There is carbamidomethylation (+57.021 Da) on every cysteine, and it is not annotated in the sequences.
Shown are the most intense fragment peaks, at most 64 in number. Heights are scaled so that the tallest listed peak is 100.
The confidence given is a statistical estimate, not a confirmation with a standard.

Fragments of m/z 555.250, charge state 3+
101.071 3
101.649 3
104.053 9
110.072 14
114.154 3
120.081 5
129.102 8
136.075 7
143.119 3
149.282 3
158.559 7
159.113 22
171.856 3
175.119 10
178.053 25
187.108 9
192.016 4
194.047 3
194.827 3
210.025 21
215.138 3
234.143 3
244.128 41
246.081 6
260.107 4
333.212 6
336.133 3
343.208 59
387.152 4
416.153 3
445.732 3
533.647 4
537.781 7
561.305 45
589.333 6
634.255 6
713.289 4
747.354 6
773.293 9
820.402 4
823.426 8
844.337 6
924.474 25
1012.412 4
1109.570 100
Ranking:
1. HYDWNGAMQPMVSK | highly likely
Elemental formula: C73H106N20O21S2 | Backbone bonds with an ion: 6 of 13 | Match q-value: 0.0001 | Protein match: Penicillin-binding protein activator LpoB (lpoB, P0AB39) | Neutral mass: 1662.728 Da | Residues the ladder does not order: H1-D3, W4-G6, M8-Q9, P10-M11, S13-K14
Fragment assignments: 234.143 = y2 | 333.212 = y3 | 561.305 = y5 | 820.402 = y7 | 416.153 = b3 | 773.293 = b6 | 387.152 = b6^2 | 844.337 = b7 | 129.102 = y1-H2O | 260.107 = int. GAM | 101.071 = imm(Q) | 104.053 = imm(M) | 110.072 = imm(H) | 136.075 = imm(Y)

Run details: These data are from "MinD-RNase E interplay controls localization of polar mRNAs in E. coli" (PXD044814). Organism of origin: Escherichia coli. Conditions of this sample: strain: chi1488 (minicell-producing); material: minicells (cell poles); extract: anti-GFP pull-down of MS2-GFP-bound RNA, on-bead tryptic digest. Peptides were generated by digestion with trypsin. Instrument | Q Exactive Plus. Note that fragments of known charge are reported as if singly charged.